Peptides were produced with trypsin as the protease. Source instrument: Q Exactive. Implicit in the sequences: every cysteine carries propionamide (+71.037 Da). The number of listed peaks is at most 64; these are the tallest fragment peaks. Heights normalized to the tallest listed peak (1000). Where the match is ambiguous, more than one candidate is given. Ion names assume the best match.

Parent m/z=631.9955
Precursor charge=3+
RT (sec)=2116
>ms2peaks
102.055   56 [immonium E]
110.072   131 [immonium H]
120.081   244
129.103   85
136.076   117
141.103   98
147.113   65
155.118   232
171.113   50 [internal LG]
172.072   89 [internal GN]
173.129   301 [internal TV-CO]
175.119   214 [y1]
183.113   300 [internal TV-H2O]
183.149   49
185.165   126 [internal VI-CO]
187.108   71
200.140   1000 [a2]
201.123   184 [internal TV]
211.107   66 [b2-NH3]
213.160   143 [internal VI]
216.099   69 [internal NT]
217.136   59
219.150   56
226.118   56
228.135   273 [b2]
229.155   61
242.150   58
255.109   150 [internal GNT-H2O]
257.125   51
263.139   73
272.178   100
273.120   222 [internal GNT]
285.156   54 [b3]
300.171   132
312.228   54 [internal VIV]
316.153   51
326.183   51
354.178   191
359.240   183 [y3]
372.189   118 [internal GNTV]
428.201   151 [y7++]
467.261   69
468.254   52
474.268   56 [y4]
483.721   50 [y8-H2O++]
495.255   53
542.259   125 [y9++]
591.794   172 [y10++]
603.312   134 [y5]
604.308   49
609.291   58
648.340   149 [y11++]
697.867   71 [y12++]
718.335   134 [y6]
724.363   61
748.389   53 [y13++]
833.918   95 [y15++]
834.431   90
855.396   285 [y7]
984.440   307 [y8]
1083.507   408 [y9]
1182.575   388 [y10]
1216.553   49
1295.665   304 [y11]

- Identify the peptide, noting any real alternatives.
    NLGNTVIVVEHDEDAIR (confidence 99%)